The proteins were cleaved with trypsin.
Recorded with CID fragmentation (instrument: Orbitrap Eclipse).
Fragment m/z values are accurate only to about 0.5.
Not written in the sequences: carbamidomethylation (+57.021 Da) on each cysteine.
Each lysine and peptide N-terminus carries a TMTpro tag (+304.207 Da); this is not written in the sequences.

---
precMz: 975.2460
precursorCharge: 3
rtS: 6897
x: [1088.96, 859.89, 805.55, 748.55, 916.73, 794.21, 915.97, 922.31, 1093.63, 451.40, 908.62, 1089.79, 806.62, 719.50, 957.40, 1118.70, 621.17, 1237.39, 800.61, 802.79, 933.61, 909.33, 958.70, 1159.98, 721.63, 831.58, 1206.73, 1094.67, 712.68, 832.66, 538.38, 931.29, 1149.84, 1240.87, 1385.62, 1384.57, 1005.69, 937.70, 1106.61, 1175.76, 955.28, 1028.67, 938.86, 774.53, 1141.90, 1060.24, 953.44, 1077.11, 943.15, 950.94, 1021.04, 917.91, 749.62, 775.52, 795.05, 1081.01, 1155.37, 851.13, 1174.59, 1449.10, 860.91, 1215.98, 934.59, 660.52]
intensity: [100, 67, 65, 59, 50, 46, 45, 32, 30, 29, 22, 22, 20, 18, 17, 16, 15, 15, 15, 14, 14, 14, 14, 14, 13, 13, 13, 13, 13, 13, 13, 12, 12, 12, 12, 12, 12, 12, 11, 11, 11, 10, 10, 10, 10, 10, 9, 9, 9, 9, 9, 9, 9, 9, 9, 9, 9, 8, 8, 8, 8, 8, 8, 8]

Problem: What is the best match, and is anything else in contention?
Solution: {"SITLPVILVNSYLICQGPLSK": "very high"}

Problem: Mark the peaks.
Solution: 451.40 -> y1, 538.38 -> y2, 748.55 -> y4, 805.55 -> y5, 933.61 -> y6, 1093.63 -> y7, 1206.73 -> y8, 660.52 -> y9++, 1159.98 -> y18++, 719.50 -> b4, 1028.67 -> b7, 1141.90 -> b8, 1240.87 -> b9, 721.63 -> b11++, 859.89 -> b13++, 915.97 -> b14++, 1060.24 -> b16++, 1088.96 -> b17++, 1237.39 -> b20++, 712.68 -> b11-H2O++, 794.21 -> b12-H2O++, 749.62 -> y4 isotope, 806.62 -> y5 isotope, 934.59 -> y6 isotope, 1094.67 -> y7 isotope

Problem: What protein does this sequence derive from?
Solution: Leucine-rich repeat, immunoglobulin-like domain and transmembrane domain-containing protein 2 (LRIT2, A6NDA9), residues 217 to 237.

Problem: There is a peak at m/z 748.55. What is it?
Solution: The peak at m/z 748.55 is the ion y4, which here means the last 4 residues (PLSK), charge 1+.